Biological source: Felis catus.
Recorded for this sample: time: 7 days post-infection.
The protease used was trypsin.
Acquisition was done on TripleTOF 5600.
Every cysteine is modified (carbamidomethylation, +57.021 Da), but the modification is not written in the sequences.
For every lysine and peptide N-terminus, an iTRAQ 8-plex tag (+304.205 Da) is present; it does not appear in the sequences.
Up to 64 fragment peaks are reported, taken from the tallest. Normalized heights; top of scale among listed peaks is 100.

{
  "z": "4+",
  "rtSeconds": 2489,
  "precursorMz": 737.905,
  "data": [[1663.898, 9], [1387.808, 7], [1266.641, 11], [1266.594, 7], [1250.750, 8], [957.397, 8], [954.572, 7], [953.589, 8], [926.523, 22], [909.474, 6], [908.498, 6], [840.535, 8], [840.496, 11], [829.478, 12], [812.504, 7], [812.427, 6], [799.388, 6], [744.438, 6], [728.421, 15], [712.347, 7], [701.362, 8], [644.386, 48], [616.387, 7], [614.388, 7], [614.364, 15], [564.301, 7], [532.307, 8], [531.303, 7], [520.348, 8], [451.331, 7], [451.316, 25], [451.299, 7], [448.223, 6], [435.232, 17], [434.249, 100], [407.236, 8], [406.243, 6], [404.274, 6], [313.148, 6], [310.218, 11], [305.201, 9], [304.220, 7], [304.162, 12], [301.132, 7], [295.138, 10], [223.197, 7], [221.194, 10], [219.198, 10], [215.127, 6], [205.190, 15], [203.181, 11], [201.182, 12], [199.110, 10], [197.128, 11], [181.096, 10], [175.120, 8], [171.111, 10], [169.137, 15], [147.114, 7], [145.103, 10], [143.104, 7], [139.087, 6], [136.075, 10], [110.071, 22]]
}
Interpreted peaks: 434.249 -> b1; 644.386 -> b3; 451.316 -> y1; 110.071 -> immonium H; 926.523 -> y5; 435.232 -> int. PTVH; 728.421 -> y3; 829.478 -> y4; 197.128 -> int. PV; 840.496 -> b5; 171.111 -> int. GI; 136.075 -> immonium Y; 295.138 -> int. PTN-H2O; 953.589 -> b6; 1250.750 -> b9; 520.348 -> int. PIPVL; 614.388 -> y2; 531.303 -> b2; 1387.808 -> b10; 616.387 -> a3; 908.498 -> y5-H2O; 313.148 -> int. PTN; 812.427 -> y4-NH3; 909.474 -> y5-NH3
Candidates:
- EPIPVLPTVHYNMGGIPTNYK | 99%
Mods: only the fixed ones; Chemical formula: C122[13C]14H214N32[15N]2O36S; Share of listed intensity explained: 53%; Bonds covered: 12 of 20; Taxon: Felis catus; Neutral mass: 2947.591 Da; Order taken from the database: P4-V5, P7-V9, Y11-I16